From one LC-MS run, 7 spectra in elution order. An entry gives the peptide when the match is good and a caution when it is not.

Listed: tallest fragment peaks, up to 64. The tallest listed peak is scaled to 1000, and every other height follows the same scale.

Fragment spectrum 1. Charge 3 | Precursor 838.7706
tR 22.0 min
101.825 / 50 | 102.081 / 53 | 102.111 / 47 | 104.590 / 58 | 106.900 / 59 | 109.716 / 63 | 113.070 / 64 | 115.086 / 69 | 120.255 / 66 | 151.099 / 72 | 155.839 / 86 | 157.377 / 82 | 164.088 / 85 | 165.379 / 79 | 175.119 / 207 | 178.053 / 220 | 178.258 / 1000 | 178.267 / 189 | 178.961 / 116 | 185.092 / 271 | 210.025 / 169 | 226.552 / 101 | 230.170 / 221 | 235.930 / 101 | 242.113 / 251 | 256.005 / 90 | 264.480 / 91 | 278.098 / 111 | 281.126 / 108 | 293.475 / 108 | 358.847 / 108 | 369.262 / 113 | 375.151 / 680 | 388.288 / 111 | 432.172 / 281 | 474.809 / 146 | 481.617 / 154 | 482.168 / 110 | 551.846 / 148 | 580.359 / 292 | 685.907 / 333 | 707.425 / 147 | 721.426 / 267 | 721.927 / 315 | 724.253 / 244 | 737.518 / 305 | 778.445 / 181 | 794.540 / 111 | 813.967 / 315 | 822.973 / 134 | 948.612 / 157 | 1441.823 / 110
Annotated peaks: 278.098 (y3 +SGD), 375.151 (y4 +P), 432.172 (y5 +G), 737.518 (b1 +(tmtpro)-K(tmtpro)), 369.262 (b1++), 794.540 (b2 +G), 948.612 (b4 +PG), 474.809 (b4++), 551.846 (b6++ +PG), 580.359 (b7++ +G), 685.907 (b10++ +PGG), 721.426 (b11++ +A), 778.445 (b13++ +GG), 813.967 (b14++ +A), 242.113 (internal GPS), 721.927 (b11++ isotope)
Proposed peptide: (tmtpro)-K(tmtpro)GPGPGGPGGAGGARGGAGGGPSGD picked at isotope +1 0.90
Elemental formula: C92[13C]14H171N31[15N]4O35; Explained intensity: 44%

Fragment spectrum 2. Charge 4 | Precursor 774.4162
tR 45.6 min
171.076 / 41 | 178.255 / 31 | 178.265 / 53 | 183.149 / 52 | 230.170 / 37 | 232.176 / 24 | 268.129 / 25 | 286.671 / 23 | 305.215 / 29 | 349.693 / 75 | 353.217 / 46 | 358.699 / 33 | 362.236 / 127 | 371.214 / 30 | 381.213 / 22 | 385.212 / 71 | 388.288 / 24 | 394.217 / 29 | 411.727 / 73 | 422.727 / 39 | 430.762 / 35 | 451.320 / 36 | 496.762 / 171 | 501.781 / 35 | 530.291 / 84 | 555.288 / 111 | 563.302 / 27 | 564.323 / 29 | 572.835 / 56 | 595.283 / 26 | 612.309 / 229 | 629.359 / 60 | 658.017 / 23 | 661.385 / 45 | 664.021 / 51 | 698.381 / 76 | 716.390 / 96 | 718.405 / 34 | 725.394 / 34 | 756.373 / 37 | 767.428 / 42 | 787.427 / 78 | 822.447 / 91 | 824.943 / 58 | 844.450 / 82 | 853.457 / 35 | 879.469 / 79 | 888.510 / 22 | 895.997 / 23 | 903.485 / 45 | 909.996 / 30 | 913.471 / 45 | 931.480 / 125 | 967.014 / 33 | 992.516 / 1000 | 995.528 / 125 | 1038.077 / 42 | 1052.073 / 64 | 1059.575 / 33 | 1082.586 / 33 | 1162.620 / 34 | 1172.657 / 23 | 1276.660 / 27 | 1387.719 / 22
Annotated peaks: 555.288 (y5), 612.309 (y6 +G), 725.394 (y7 +I), 822.447 (y8 +P), 411.727 (y8++), 879.469 (y9 +G), 992.516 (y10 +P(ox)), 496.762 (y10++), 1162.620 (y12 +GL), 1276.660 (y13 +N), 1082.586 (y19++), 362.236 (b1 +(tmtpro)-G), 629.359 (b4 +PP(ox)G), 716.390 (b5 +S), 787.427 (b6 +A), 844.450 (b7 +G), 931.480 (b8 +S), 767.428 (b11++ +P(ox)GK(tmtpro)), 824.943 (b12++ +D), 853.457 (b13++ +G), 909.996 (b14++ +L), 967.014 (b15++ +N), 995.528 (b16++ +G), 1052.073 (b17++ +L), 595.283 (y6-NH3), 698.381 (b5-H2O), 913.471 (b8-H2O), 903.485 (a8), 171.076 (internal P(ox)G), 268.129 (internal PP(ox)G), 381.213 (internal LP(ox)GP), 718.405 (internal P(ox)GK(tmtpro)D), 888.510 (internal P(ox)GK(tmtpro)DGL), 305.215 (whole tag)
Proposed peptide: (tmtpro)-GPP(ox)GSAGSP(ox)GK(tmtpro)DGLNGLP(ox)GPIGP(ox)P(ox)GPR 0.35; alternatively (tmtpro)-GPP(ox)GSAGSP(ox)GK(tmtpro)DGLNGLP(ox)GPIGPP(ox)GP(ox)R 0.35; alternatively anything else 0.30

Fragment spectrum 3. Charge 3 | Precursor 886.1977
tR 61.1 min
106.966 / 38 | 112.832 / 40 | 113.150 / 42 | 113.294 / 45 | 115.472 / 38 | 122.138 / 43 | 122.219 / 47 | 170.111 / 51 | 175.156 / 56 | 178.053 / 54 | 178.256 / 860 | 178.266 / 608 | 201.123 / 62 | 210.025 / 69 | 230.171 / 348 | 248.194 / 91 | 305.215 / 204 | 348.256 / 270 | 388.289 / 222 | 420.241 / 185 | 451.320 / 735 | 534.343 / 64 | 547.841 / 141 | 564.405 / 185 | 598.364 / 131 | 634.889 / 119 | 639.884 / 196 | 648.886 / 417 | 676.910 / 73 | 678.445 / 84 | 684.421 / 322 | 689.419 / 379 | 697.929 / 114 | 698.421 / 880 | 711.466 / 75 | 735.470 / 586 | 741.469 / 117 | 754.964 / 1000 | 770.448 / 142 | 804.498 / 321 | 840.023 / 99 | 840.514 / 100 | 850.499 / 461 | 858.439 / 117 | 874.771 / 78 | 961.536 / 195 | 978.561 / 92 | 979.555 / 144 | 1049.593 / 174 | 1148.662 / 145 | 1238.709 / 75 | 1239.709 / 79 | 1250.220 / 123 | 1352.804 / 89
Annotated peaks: 451.320 (y1 +K(tmtpro)), 564.405 (y2 +I), 678.445 (y3 +N), 735.470 (y4 +G), 850.499 (y5 +N(deam)), 978.561 (y6 +Q), 1049.593 (y7 +A), 1148.662 (y8 +V), 420.241 (b1 +(tmtpro)-D), 547.841 (b4++ +IK(tmtpro)E), 598.364 (b5++ +T), 648.886 (b6++ +T), 698.421 (b7++ +V), 754.964 (b8++ +L), 804.498 (b9++ +V), 840.023 (b10++ +A), 961.536 (y6-NH3), 639.884 (b6-H2O++), 689.419 (b7-H2O++), 201.123 (internal TV), 305.215 (whole tag)
Proposed peptide: (tmtpro)-DIK(tmtpro)ETTVLVAQN(deam)GNIK(tmtpro) 0.99
Elemental formula: C99[13C]21H205N23[15N]6O36; Mass error: +3.2 ppm; Explained intensity: 58%

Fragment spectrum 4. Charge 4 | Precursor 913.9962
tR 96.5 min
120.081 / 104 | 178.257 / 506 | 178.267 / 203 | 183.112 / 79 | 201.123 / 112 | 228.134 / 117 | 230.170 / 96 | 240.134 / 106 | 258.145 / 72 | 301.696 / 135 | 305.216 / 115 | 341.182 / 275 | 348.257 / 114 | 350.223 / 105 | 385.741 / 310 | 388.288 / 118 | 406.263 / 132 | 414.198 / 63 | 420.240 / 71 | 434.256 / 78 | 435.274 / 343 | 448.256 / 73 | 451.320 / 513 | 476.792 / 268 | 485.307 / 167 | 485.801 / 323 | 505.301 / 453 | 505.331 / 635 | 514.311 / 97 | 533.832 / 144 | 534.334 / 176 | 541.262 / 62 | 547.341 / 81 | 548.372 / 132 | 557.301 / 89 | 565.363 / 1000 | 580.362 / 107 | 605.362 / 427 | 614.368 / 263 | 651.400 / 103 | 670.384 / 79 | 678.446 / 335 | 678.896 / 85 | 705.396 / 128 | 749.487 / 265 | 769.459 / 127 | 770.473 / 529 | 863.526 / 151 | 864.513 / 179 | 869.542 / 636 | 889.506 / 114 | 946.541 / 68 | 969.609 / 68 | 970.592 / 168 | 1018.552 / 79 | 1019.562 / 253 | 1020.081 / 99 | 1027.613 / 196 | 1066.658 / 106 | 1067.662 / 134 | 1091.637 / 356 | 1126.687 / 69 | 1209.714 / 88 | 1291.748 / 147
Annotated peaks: 451.320 (y1 +K(tmtpro)), 565.363 (y2 +N), 678.446 (y3 +I), 749.487 (y4 +A), 863.526 (y5 +N), 1091.637 (y7 +N(deam)L), 1291.748 (y9 +SI), 406.263 (b1 +(tmtpro)-T), 505.331 (b2 +V), 770.473 (b5 +PPA), 869.542 (b6 +V), 970.592 (b7 +T), 1027.613 (b8 +G), 1126.687 (b9 +V), 1209.714 (b10-H2O), 183.112 (internal VT-H2O), 201.123 (internal VT), 228.134 (internal LN), 240.134 (internal VTG-H2O), 258.145 (internal VTG), 414.198 (internal N(deam)LNA), 120.081 (immonium F), 305.216 (whole tag)
Proposed peptide: (tmtpro)-TVPPAVTGVTFLSGGQSEEEASIN(deam)LNAINK(tmtpro) 0.50; alternatively (tmtpro)-TVPPAVTGVTFLSGGQSEEEASINLN(deam)AINK(tmtpro) 0.40

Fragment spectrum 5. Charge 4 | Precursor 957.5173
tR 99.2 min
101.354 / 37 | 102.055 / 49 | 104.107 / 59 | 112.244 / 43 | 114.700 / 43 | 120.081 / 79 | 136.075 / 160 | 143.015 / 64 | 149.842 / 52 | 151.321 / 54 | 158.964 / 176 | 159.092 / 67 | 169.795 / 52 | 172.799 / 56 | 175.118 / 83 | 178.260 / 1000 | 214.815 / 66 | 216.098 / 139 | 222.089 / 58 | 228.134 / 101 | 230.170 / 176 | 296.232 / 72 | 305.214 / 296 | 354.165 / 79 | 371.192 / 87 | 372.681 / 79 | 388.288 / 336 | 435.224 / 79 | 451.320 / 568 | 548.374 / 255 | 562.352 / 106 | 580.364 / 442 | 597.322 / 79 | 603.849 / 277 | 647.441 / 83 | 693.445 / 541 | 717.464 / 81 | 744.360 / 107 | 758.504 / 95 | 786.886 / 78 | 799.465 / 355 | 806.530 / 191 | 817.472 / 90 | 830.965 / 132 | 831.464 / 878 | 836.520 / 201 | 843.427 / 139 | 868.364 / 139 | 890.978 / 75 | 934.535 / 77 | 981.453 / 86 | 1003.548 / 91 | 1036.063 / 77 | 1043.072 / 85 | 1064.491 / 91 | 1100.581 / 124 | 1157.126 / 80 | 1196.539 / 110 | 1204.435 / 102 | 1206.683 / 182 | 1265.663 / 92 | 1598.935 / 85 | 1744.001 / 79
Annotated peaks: 451.320 (y1 +K(tmtpro)), 580.364 (y2 +E), 693.445 (y3 +I), 806.530 (y4 +I), 597.322 (b2 +(tmtpro)-EY), 744.360 (b3 +M(ox)), 843.427 (b4 +V), 831.464 (b8++), 1157.126 (b15++), 562.352 (y2-H2O), 102.055 (immonium E), 136.075 (immonium Y), 159.092 (immonium W), 305.214 (whole tag)
Proposed peptide: (tmtpro)-EYM(ox)VISWK(tmtpro)PPLDDGGSEITNYIIEK(tmtpro) picked at isotope +1 0.80; alternatively (tmtpro)-EYM(ox)VISWK(tmtpro)PPLDDGGSEITN(deam)YIIEK(tmtpro) 0.10

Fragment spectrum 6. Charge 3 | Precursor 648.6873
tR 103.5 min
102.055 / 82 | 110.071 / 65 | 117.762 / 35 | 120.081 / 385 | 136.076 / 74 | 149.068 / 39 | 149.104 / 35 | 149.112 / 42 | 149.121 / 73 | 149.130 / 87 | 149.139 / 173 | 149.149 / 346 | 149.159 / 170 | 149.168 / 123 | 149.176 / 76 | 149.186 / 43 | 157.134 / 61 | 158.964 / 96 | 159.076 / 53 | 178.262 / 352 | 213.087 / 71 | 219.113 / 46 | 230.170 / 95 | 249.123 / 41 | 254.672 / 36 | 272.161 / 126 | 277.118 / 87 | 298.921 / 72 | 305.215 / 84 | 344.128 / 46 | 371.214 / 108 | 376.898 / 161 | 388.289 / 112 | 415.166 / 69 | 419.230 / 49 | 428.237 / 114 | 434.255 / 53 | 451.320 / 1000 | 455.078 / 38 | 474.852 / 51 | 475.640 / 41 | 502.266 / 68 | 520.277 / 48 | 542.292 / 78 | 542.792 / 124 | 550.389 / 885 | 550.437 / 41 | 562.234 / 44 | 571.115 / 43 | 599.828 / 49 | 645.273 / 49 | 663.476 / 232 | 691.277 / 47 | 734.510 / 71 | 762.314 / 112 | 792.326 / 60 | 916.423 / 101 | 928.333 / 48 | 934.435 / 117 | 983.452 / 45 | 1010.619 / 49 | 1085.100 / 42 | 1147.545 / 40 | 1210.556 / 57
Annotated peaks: 451.320 (y1 +K(tmtpro)), 550.389 (y2 +V), 663.476 (y3 +I), 734.510 (y4 +A), 1010.619 (y6 +FE), 159.076 (b2 +TG), 272.161 (b3 +L), 419.230 (b4 +F), 520.277 (b5 +T), 934.435 (b9), 1210.556 (b11 +FE), 502.266 (b5-H2O), 916.423 (b9-H2O), 213.087 (internal PD), 219.113 (internal AF), 249.123 (internal FT), 277.118 (internal FE), 344.128 (internal PDM), 415.166 (internal PDMA), 562.234 (internal PDMAF), 691.277 (internal PDMAFE), 102.055 (immonium E), 120.081 (immonium F), 305.215 (whole tag)
Proposed peptide: TGLFTPDMAFEAIVK(tmtpro) 0.99
Elemental formula: C84[13C]7H143N17[15N]2O25S; Mass error: +0.1 ppm; Explained intensity: 52%

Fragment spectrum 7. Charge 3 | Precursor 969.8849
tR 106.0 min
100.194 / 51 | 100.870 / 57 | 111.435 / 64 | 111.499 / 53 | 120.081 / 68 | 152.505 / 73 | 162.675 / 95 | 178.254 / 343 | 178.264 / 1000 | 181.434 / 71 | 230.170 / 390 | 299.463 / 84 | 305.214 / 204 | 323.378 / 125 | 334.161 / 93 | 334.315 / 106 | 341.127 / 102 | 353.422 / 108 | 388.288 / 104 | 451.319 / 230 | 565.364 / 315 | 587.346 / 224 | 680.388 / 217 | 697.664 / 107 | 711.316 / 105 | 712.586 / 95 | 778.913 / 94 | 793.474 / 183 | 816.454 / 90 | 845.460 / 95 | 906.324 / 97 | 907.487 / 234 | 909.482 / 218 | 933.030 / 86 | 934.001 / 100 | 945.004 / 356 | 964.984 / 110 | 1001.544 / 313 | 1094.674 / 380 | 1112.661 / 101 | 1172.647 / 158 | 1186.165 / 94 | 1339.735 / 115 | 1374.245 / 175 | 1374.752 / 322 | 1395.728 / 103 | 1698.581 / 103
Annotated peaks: 451.319 (y1 +K(tmtpro)), 565.364 (y2 +N), 680.388 (y3 +D), 793.474 (y4 +L), 907.487 (y14++), 1094.674 (b4), 909.482 (b11++), 945.004 (b12++ +A), 1001.544 (b13++ +L), 305.214 (whole tag)
Proposed peptide: (tmtpro)-K(tmtpro)IEDLGAAMEEALILDNK(tmtpro) and a sodium ion in place of a proton (+21.982 Da), position not fixed by the fragments 0.90

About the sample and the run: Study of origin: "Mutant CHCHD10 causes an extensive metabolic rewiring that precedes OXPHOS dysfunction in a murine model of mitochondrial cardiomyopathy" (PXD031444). Sample from Mus musculus. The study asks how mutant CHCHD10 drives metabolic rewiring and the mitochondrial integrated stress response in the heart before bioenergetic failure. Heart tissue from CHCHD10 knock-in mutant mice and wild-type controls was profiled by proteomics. Heart tissue was minced, homogenized and lysed in 9 M urea, 50 mM Tris pH 8 with phosphatase and protease inhibitors. LC-MS/MS was run on an Orbitrap Fusion Lumos. Digested with trypsin. The instrument in this experiment was Orbitrap Fusion Lumos; ions were fragmented by HCD.